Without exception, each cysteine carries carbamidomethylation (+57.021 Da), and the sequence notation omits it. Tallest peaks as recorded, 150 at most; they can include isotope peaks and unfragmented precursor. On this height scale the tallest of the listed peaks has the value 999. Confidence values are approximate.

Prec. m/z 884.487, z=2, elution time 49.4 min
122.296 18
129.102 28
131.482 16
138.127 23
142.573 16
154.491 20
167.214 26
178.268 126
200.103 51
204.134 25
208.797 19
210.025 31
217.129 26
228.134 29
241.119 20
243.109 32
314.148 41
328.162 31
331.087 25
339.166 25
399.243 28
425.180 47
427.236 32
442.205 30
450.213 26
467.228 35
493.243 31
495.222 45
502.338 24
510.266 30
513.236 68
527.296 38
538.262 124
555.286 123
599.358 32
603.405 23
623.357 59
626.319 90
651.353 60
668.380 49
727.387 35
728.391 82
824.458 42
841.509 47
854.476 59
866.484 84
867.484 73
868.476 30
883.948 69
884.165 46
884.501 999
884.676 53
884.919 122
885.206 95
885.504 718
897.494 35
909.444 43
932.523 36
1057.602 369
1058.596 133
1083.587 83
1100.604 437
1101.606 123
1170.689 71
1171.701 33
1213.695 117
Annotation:
  204.134 y2
  932.523 y10
  1100.604 y12
  1213.695 y13
  200.103 b3
  328.162 b4
  442.205 b5
  555.286 b6
  668.380 b7
  129.102 y1-H2O
  599.358 y6-NH3
  1083.587 y12-NH3
  425.180 b5-NH3
  538.262 b6-NH3
  651.353 b7-NH3
  527.296 a6
  228.134 internal AVG
  314.148 internal AQN
  1101.606 y12 13C
Interpretation: GAAQNIIPASTGAAK(carb)AVGK
Estimated probability: 25%
Precursor neutral mass: 1766.959 Da

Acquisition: The sample under study is from Mus musculus. Recorded for this sample: material: kidney; time: adult; extract: 80S ribosome (monosome) proteins. The proteins had been digested by trypsin. Spectra were recorded on Orbitrap Fusion Lumos using HCD fragmentation.